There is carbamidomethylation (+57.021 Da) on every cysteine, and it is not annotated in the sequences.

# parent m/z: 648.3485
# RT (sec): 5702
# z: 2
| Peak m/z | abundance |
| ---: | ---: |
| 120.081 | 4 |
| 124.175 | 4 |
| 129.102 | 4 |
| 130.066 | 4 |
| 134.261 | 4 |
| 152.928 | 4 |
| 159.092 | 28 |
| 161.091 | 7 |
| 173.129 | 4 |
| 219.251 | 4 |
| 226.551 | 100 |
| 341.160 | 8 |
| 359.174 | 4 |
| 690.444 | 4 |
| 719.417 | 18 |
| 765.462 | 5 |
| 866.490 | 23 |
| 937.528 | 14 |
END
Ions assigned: 719.417 (y7), 866.490 (y8 +F), 937.528 (y9 +A), 359.174 (b3 +ATW), 341.160 (b3-H2O), 120.081 (imm(F)), 159.092 (imm(W))
Proposed sequence: ATWAFAGFVLGR
Confidence: 90%
Mods: none
Monoisotopic mass: 1294.6822 Da
Precursor error: +0.2 ppm
Explained intensity: 41%
Precursor neutral mass: 1294.682 Da

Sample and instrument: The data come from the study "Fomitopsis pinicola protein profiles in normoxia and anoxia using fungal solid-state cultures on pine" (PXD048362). Species: Fomitopsis pinicola. Enzyme: trypsin. The spectra were recorded on Orbitrap Exploris 480.